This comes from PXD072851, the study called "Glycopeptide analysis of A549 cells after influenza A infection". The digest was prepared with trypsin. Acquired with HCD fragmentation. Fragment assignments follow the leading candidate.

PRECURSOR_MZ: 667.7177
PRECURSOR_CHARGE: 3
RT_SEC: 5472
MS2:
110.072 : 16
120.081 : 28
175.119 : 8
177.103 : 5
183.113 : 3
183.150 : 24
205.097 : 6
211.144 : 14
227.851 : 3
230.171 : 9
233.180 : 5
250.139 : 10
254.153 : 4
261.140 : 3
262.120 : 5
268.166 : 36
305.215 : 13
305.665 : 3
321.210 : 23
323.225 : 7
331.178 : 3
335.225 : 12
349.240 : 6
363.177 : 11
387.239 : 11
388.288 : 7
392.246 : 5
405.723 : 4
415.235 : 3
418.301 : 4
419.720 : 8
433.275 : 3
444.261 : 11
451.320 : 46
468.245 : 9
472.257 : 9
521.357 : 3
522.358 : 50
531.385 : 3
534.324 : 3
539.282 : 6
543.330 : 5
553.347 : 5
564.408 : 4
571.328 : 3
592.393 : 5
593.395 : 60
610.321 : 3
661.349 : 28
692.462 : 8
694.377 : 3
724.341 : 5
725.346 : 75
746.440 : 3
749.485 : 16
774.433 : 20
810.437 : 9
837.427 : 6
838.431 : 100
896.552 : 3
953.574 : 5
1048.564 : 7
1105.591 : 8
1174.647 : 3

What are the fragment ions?
mz,ion
451.32,y1 +K(tmtpro)
522.36,y2 +A
593.40,y3 +A
692.46,y4 +V
749.49,y5 +G
896.55,y6 +F
953.57,y7 +G
392.25,b1 +(tmtpro)-S
539.28,b2 +M(ox)
610.32,b3 +A
725.35,b4 +D
838.43,b5 +I
1048.56,b7 +PL
1105.59,b8 +G
661.35,b4-CH4SO
774.43,b5-CH4SO
810.44,a5
177.10,internal GF-CO
183.15,internal IP-CO
205.10,internal GF
211.14,internal IP
262.12,internal GFG
268.17,internal PLG
415.24,internal PLGF
472.26,internal PLGFG
571.33,internal PLGFGV
120.08,immonium F
305.22,whole tag

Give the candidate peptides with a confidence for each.
(tmtpro)-SM(ox)ADIPLGFGVAAK(tmtpro) 0.99

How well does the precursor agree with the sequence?
Referenced to the computed m/z of 667.7160, the error is +2.5 ppm.

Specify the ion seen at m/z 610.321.
The identity of the m/z 610.321 peak is b3: the first 3 residues (SMA), charge 1+.

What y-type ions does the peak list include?
y1, y2, y3, y4, y5, y6 and y7.

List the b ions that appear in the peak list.
b1, b2, b3, b4, b5, b7 and b8.